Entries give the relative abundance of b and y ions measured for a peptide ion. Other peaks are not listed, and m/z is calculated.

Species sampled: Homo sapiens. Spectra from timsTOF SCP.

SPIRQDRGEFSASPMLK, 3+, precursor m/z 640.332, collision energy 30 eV
391.237(72) "y3"
488.290(43) "y4"
716.352(85) "b13++"
830.399(88) "b15++"
886.941(100) "b16++"

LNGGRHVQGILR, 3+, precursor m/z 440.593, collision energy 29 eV
458.309(78) "y4"
546.823(98) "y10++"
573.331(34) "b11++"
586.367(60) "y5"
603.844(100) "y11++"
685.436(92) "y6"

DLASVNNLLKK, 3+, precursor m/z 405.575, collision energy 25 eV
275.208(54) "y2"
414.769(61) "y7++"
493.803(100) "y9++"
501.376(33) "y4"
615.419(51) "y5"
729.462(50) "y6"
828.530(50) "y7"

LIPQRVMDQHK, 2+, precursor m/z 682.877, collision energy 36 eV
527.257(63) "y4"
707.456(52) "b6"
757.366(100) "y6"
838.497(82) "b7"
913.467(23) "y7"
953.524(40) "b8"
1138.579(54) "y9"

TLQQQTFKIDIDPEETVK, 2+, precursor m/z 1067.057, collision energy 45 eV
476.271(61) "y4"
702.367(100) "y6"
817.394(33) "y7"
847.431(51) "b7"
1088.610(49) "b9"

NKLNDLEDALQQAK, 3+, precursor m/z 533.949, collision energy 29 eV
243.145(31) "b2"
293.153(32) "b5++"
294.179(17) "y5++"
346.208(39) "y3"
356.229(42) "b3"
470.272(35) "b4"
474.267(45) "y4"
585.299(100) "b5"
587.351(40) "y5"
658.388(63) "y6"
698.383(46) "b6"
773.415(43) "y7"
827.426(32) "b7"
902.458(14) "y8"
942.453(13) "b8"
1013.490(9) "b9"
1015.542(8) "y9"

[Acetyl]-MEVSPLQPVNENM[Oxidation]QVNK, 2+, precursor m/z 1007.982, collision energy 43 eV
303.101(81) "b2"
360.224(100) "y3"
402.169(51) "b3"
489.201(89) "b4"
635.318(63) "y5"
699.338(83) "b6"

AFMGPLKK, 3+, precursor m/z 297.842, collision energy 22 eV
275.208(78) "y2"
337.207(100) "y6++"
388.292(51) "y3"
485.345(54) "y4"
542.366(58) "y5"
673.407(74) "y6"

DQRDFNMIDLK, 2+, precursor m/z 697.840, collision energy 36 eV
260.197(63) "y2"
375.224(93) "y3"
488.308(100) "y4"
776.332(42) "b6"
907.373(73) "b7"
1020.457(58) "b8"
1135.484(54) "b9"
1248.568(49) "b10"

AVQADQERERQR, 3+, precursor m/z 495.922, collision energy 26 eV
303.178(20) "y2"
372.715(56) "y5++"
485.235(35) "b5"
501.265(42) "y7++"
558.779(20) "y8++"
588.321(6) "y4"
594.297(69) "y9++"
658.327(100) "y10++"
707.861(41) "y11++"
1027.480(3) "b9"

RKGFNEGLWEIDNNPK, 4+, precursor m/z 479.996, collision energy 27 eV
395.204(100) "b7++"
472.251(53) "y4"
489.293(6) "b4"
544.785(68) "b9++"
587.278(60) "y5"
593.299(45) "y10++"
603.336(48) "b5"
609.307(81) "b10++"
700.362(71) "y6"
789.400(53) "b7"
902.484(46) "b8"
1088.564(50) "b9"

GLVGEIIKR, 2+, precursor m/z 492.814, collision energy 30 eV
303.214(16) "y2"
416.298(18) "y3"
529.382(21) "y4"
569.329(14) "b6"
658.425(21) "y5"
715.446(100) "y6"
814.515(33) "y7"